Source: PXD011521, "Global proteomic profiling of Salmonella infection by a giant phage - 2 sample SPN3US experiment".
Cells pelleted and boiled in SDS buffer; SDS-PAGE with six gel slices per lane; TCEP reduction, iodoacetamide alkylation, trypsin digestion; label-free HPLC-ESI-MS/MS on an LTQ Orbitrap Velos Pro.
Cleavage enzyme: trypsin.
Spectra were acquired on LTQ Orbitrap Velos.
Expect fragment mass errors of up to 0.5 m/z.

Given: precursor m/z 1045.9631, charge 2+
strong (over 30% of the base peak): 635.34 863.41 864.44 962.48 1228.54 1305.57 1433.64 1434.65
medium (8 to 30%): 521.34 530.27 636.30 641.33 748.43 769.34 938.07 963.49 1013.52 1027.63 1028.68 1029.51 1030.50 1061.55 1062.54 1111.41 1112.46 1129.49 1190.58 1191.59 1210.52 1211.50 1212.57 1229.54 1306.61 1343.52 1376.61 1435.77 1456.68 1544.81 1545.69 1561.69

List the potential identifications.
* SEQNAQGADEVVDLNNEMK - 99%

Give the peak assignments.
y4 = 521.34; b5 = 530.27; y5 = 635.34; y5 isotope = 636.30; b6-NH3 = 641.33; y6 = 748.43; b8-NH3 = 769.34; y7 = 863.41; y7 isotope = 864.44; y17++ = 938.07; y8 = 962.48; y8 isotope = 963.49; y9 = 1061.55; y9 isotope = 1062.54; b11-H2O = 1111.41; b11-NH3 = 1112.46; b11 = 1129.49; y10 = 1190.58; y10 isotope = 1191.59; b12-H2O = 1210.52; b12-NH3 = 1211.50; b12-NH3 isotope = 1212.57; b12 = 1228.54; b12 isotope = 1229.54; y11 = 1305.57; y11 isotope = 1306.61; b13 = 1343.52; y12 = 1376.61; y13 = 1433.64; y13 isotope = 1434.65; b14 = 1456.68; y14 = 1561.69

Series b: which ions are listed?
b5, b11, b12, b13 and b14.

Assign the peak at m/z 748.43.
Assignment for m/z 748.43: y6, i.e. the last 6 residues (LNNEMK), charge 1+.